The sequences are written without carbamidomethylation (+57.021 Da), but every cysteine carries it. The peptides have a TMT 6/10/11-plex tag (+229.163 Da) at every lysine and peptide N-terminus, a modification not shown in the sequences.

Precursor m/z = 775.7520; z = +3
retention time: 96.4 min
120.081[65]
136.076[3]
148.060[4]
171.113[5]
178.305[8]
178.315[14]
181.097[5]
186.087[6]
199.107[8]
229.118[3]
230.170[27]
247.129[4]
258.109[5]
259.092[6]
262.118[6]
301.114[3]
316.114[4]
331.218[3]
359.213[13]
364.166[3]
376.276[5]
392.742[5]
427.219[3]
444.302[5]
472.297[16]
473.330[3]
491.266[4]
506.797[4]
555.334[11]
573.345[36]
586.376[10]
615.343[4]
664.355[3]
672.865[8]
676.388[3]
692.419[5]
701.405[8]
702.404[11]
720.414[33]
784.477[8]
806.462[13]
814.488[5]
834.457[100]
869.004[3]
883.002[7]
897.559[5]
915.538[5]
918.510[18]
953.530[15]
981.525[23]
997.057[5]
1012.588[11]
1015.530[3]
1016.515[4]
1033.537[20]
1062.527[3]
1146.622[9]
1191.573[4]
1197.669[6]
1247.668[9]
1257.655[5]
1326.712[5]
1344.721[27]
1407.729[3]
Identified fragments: 148.06 = y1; 918.51 = y6; 1033.54 = y7; 1146.62 = y8; 1247.67 = y9; 1344.72 = y10; 672.87 = y10++; 359.21 = b1; 472.30 = b2; 573.35 = b3; 720.41 = b4; 834.46 = b5; 981.53 = b6; 1407.73 = b10; 883.00 = b11++; 997.06 = b13++; 258.11 = y2-H2O; 259.09 = y2-NH3; 316.11 = y3-NH3; 1015.53 = y7-H2O; 1016.52 = y7-NH3; 1326.71 = y10-H2O; 664.36 = y10-NH3++; 555.33 = b3-H2O; 702.40 = b4-H2O; 331.22 = a1; 444.30 = a2; 692.42 = a4; 806.46 = a5; 953.53 = a6; 171.11 = internal PT-CO; 181.10 = internal PT-H2O; 186.09 = internal GQ; 199.11 = internal PT; 229.12 = internal ID; 262.12 = internal FN; 301.11 = internal DGQ; 427.22 = internal PTID; 586.38 = internal IDK; 701.41 = internal DKLD; 784.48 = internal PTIDK; 897.56 = internal PTIDKL; 120.08 = immonium F; 230.17 = tag ion
Shortlist:
  EITFNFPTIDKLDGQE 99%
Modified residues: only the fixed ones
Molecular formula: C100[13C]8H167N21[15N]2O33
Calculated monoisotopic mass: 2324.2306 Da
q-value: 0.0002
Source protein: Ribulose bisphosphate carboxylase large chain (rbcL, O03042)
Protein's organism: Arabidopsis thaliana
Order not shown by the fragments: L12-D13, G14-Q15

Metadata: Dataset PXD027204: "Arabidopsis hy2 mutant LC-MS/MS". Organism(s): Arabidopsis thaliana. Cleavage enzyme: trypsin. Tandem mass spectra were obtained on Orbitrap Fusion Lumos by means of HCD fragmentation.